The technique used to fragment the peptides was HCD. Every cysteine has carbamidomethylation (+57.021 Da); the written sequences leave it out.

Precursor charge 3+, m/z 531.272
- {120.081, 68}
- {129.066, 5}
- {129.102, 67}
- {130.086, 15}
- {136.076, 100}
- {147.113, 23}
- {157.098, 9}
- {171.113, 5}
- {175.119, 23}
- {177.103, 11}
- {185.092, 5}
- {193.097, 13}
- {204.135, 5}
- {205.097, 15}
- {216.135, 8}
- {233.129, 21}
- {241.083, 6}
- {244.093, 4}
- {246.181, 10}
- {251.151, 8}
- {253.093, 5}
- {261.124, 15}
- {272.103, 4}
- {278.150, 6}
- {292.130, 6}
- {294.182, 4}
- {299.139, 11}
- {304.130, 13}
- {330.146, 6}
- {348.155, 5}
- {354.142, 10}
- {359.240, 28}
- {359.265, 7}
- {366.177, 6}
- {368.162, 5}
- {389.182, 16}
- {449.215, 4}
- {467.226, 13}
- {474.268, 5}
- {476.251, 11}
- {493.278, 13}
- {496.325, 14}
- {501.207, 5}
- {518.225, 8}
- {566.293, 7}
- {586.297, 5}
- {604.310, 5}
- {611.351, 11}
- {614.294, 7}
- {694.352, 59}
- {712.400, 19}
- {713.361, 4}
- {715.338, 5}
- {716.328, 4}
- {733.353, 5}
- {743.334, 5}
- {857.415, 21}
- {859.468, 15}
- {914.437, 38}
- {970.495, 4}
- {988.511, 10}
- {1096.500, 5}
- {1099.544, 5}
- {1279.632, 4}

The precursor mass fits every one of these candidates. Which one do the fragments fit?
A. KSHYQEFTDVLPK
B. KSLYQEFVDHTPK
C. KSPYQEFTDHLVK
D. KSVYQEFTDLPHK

It is C, KSPYQEFTDHLVK.

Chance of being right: 90%
Ion assignments:
147.113	y1
246.181	y2
359.265	y3
496.325	y4
611.351	y5
712.400	y6
859.468	y7
988.511	y8
1279.632	y10
216.135	b2
157.098	b3^2
476.251	b4
604.310	b5
733.353	b6
1096.500	b9
129.102	y1-18
130.086	y1-17
970.495	y8-18
1099.544	y9-17
586.297	b5-18
715.338	b6-18
716.328	b6-17
185.092	int(SP)
233.129	int(PY-28)
251.151	int(HL)
253.093	int(DH)
261.124	int(PY)
292.130	int(YQ)
330.146	int(SPY-18)
348.155	int(SPY)
354.142	int(TDH)
366.177	int(DHL)
389.182	int(PYQ)
467.226	int(TDHL)
501.207	int(FTDH)
518.225	int(PYQE)
120.081	F immonium
136.076	Y immonium